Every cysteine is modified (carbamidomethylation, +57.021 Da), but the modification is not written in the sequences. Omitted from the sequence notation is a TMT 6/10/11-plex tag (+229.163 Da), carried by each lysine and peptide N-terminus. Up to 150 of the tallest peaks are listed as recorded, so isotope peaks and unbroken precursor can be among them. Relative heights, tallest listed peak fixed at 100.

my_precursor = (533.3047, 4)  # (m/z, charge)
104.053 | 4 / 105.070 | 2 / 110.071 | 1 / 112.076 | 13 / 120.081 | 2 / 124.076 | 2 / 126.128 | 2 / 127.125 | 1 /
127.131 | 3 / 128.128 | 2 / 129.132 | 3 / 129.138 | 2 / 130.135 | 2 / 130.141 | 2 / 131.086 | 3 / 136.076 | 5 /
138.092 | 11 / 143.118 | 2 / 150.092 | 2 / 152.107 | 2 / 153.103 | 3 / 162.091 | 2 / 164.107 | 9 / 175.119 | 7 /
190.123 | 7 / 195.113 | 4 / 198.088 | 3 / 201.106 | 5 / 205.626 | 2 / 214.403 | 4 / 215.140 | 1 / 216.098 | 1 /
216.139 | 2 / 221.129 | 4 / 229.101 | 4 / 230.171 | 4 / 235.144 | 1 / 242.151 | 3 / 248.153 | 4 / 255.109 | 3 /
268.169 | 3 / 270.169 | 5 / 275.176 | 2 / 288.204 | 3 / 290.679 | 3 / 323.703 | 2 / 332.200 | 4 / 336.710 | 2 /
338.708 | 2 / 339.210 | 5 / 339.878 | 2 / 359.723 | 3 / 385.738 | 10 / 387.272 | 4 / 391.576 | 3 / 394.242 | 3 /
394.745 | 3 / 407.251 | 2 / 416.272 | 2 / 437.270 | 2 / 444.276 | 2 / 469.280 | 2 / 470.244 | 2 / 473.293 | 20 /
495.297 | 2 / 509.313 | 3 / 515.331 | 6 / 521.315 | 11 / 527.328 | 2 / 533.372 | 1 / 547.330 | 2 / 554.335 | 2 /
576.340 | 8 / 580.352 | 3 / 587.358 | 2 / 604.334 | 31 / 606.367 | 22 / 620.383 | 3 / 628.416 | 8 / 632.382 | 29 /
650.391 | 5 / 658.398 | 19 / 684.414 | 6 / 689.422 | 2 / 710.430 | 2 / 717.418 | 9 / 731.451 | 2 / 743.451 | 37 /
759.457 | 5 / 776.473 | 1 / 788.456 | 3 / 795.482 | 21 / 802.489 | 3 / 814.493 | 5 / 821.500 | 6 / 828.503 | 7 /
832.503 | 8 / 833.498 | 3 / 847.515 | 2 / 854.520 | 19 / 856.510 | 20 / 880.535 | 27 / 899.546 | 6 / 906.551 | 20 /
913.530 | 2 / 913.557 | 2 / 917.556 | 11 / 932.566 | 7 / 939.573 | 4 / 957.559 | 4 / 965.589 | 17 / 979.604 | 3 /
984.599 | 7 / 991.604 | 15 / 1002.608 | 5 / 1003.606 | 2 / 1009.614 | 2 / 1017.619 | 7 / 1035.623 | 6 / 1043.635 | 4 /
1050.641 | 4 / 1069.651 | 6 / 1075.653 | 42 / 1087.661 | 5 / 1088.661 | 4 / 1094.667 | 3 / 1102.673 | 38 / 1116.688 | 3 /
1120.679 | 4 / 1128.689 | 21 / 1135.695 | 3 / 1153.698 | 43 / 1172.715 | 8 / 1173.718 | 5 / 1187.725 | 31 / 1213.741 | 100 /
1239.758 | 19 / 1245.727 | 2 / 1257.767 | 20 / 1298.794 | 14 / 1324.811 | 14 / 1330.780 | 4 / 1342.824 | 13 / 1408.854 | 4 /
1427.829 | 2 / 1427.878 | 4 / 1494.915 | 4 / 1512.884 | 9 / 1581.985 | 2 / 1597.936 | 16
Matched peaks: y(1) +R (175.119), y(2) +I (288.204), y(3) +V (387.272), y(4) +Q (515.331), y(5) +L (628.416), y(6) +M (759.457), y(7) +P (856.510), y(8) +T (957.559), b(2) +SV (416.272), b(3) +G (473.293), b(4) +M (604.334), b(5) +I (717.418), b(6) +A (788.456), a(4) (576.340), a(5) (689.422), M immonium (104.053), intact tag (230.171), tag reporter (126.128), tag reporter (127.125), tag reporter (127.131), tag reporter (128.128), tag reporter (129.132), tag reporter (129.138), tag reporter (130.135), tag reporter (130.141)
Interpretation: SVGMIAGGTGITPMLQVIR
Certainty: 90%
Not ruled out: none
Molecular formula: C90[13C]4H165N24[15N]O26S2 | Calculated monoisotopic mass: 2129.1904 Da | Precursor mass error: -0.3 ppm | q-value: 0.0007 | Organism: Homo sapiens | Observed mass: 2129.190 Da | Stretches of unproven order: S1-V2, G7-I11

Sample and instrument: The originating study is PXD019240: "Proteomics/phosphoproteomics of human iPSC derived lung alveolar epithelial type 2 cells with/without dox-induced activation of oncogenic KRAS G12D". The biological source of the sample is Homo sapiens. Experimental condition: strain: iPSC line with NKX2-1 GFP and SFTPC tdTomato reporters; material: iPSC-derived alveolar epithelial type 2 cells; genotype: doxycycline-inducible KRAS G12D in AAVS1; extract: whole proteome; tmt mix: doxycycline vs vehicle. The digesting enzyme was trypsin. MS/MS acquired on Q Exactive HF-X. Fragment peaks have been charge-reduced to 1+ wherever their charge could be determined.